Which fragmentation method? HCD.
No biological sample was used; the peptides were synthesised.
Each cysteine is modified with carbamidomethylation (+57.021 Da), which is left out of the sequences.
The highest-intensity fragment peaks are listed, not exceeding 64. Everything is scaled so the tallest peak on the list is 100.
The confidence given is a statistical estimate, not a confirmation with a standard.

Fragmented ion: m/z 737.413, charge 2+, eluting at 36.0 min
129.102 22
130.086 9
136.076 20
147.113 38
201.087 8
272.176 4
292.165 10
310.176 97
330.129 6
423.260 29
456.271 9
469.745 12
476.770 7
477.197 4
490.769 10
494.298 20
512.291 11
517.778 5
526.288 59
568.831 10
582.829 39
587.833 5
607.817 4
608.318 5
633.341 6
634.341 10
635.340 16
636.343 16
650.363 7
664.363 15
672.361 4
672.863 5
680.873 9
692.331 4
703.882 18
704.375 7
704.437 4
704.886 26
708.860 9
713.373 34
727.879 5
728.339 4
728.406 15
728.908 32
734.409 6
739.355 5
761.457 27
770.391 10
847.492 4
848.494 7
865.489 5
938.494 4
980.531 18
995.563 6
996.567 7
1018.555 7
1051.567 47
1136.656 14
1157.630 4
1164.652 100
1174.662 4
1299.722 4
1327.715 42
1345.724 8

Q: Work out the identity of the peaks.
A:
mz,ion
129.10,y1-H2O
130.09,y1-NH3
136.08,Imm-Y
147.11,y1
272.18,a2
292.17,y2-H2O
310.18,y2
423.26,y3
456.27,b3
490.77,b8 2+
494.30,y4
517.78,b9-NH3 2+
526.29,b9 2+
582.83,b10 2+
587.83,y10 2+
664.36,b11 2+
672.36,y11-NH3 2+
672.86,y11-NH3 2+ isotope
680.87,y11 2+
704.44,y6
713.37,b5
728.41,precursor-H2O 2+
728.91,precursor-NH3 2+
761.46,y7
770.39,b6
980.53,b8
1018.56,y9
1051.57,b9
1136.66,a10
1157.63,y10-NH3
1164.65,b10
1174.66,y10
1299.72,a11
1327.72,b11

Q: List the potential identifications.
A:
#1 IWRQEGPLALYK (99%)